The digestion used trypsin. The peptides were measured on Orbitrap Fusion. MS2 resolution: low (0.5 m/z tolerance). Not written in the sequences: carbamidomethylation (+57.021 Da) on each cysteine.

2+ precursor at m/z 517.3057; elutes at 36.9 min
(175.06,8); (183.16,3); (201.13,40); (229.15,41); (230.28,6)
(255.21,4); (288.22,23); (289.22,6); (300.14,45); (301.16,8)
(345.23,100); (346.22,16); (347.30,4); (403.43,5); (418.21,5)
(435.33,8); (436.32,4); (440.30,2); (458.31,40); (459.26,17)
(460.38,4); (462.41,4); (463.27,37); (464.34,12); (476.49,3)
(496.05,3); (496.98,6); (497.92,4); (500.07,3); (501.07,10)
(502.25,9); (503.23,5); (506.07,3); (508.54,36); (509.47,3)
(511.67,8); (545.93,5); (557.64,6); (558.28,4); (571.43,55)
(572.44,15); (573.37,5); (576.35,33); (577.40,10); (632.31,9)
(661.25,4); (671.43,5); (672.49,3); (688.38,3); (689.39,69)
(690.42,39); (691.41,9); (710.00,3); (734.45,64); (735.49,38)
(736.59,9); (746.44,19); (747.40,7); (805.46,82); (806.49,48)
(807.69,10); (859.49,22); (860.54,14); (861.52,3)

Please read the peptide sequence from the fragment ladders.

The precursor sits at m/z 517.3057 with charge 2+, so the neutral mass is 1032.597 Da.

Reading the y ions from the C-terminus, with water plus a proton (19.018) as the start:
y1 175.06: +156.04 = R
y2 288.22: +113.16 = L/I
y3 345.23: +57.01 = G
y4 458.31: +113.08 = L/I
y5 571.43: +113.12 = L/I
y6 734.45: +163.02 = Y
y7 805.46: +71.01 = A
MH+ exceeds the last y ion by 228.14, corresponding to a gap, perhaps D + L/I, or E + V, or M + P, or N + N

The b series is read from the N-terminus and starts from a proton (1.007):
b2 229.15: +228.14 = a gap, perhaps D + L/I, or E + V, or M + P, or N + N
b3 300.14: +70.99 = A
b4 463.27: +163.13 = Y
b5 576.35: +113.08 = L/I
b6 689.39: +113.04 = L/I
b7 746.44: +57.05 = G
b8 859.49: +113.05 = L/I
Step from the final b ion to the whole peptide (MH+ - H2O): 156.10 = R

These singly charged ions give only part of the sequence: (228.14 Da)AYLLGLR. Mass does not tell L from I, so L stands for either.

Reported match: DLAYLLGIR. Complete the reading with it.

- DL: calculated 228.111, observed 228.14
Peptide mass: 1032.597 Da (calculated).

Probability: 0.99
Identified fragments: 345.23 [y3], 805.46 [y7], 689.39 [b6], 734.45 [y6], 571.43 [y5], 806.49 [y7 13C], 300.14 [b3], 229.15 [b2], 201.13 [a2], 458.31 [y4], 690.42 [b6 13C], 735.49 [y6 13C], 463.27 [b4], 508.54 [p-H2O(2+)], 576.35 [b5], 288.22 [y2], 859.49 [b8], 746.44 [b7], 572.44 [y5 13C], 860.54 [b8 13C], 464.34 [b4 13C], 577.40 [b5 13C], 175.06 [y1], 747.40 [b7 13C], 671.43 [b6-H2O], 558.28 [b5-H2O], 672.49 [b6-H2O 13C], 440.30 [y4-H2O]